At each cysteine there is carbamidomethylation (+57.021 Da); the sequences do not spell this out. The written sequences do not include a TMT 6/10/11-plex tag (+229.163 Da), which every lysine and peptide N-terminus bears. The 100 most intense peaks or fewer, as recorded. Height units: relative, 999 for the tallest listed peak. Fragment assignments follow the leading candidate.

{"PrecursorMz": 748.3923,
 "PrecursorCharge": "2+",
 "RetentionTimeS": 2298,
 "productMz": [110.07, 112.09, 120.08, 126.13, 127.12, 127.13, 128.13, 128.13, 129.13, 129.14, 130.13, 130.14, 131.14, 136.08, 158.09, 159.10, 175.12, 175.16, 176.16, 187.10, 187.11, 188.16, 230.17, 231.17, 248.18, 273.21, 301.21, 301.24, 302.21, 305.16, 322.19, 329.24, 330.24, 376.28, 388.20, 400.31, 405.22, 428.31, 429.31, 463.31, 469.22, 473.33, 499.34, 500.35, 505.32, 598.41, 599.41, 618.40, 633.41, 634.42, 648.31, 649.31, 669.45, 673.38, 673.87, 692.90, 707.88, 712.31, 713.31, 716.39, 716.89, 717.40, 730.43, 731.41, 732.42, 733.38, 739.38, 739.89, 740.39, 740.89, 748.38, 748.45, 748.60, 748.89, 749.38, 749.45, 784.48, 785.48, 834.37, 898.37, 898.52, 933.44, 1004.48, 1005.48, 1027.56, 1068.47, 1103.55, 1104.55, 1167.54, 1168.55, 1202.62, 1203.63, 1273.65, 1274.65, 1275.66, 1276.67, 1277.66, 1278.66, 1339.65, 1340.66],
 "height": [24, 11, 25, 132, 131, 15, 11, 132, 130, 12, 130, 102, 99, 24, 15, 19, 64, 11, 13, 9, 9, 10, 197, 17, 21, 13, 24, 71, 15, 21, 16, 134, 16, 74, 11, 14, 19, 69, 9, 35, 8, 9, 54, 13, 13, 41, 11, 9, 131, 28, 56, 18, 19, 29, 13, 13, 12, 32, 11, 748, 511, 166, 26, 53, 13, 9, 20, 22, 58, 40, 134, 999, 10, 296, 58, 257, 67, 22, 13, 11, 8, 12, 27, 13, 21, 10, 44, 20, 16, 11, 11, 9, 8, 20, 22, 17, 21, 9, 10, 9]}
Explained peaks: y1 at 175.12, y2 at 322.19, y3 at 469.22, y5 at 712.31, y7 at 898.37, y9 at 1068.47, y10 at 1167.54, b1 at 329.24, b2 at 428.31, b3 at 499.34, b4 at 598.41, b5 at 669.45, b6 at 784.48, b7 at 898.52, b8 at 1027.56, y1-NH3 at 158.09, y2-NH3 at 305.16, y3-CH4SO at 405.22, y5-CH4SO at 648.31, y7-CH4SO at 834.37, y8-CH4SO at 933.44, y9-CH4SO at 1004.48, y10-CH4SO at 1103.55, a1 at 301.24, a2 at 400.31, parent-CH4SO 2+ at 716.39, parent-H2O 2+ at 739.38, parent-NH3 2+ at 739.89, immonium R-NH3 at 112.09, immonium F at 120.08, tag ion at 230.17, tag reporter at 126.13, tag reporter at 127.12, tag reporter at 127.13, tag reporter at 128.13, tag reporter at 128.13, tag reporter at 129.13, tag reporter at 129.14, tag reporter at 130.13, tag reporter at 130.14, tag reporter at 131.14, tag ion isotope at 231.17, b1 isotope at 330.24, b2 isotope at 429.31, b3 isotope at 500.35, b4 isotope at 599.41, y5-CH4SO isotope at 649.31, y5 isotope at 713.31, parent-CH4SO 2+ isotope at 716.89, parent-CH4SO 2+ 2nd isotope at 717.40, b6 isotope at 785.48, y9-CH4SO isotope at 1005.48, y10-CH4SO isotope at 1104.55, y10 isotope at 1168.55
First choice: VVAVADNEM[Oxidation]FR
Est. probability: 99%
Lower-ranked matches: -
Monoisotopic mass: 1494.7704 Da | Precursor error: -0.2 ppm | Cleavages seen: 10 of 10 | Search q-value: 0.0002 | Protein: Phosphoenolpyruvate synthase (DQK91_06945, A0A6P1ZK04) | Location: 386-396 | Organism: Oceanidesulfovibrio marinus | Measured neutral mass: 1494.770 Da

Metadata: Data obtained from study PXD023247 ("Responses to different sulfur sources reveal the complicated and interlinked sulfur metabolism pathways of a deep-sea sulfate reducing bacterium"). The biological material was derived from Oceanidesulfovibrio marinus. Proteolysis was carried out with trypsin. Tandem mass spectra were obtained on Q Exactive Plus by means of HCD fragmentation.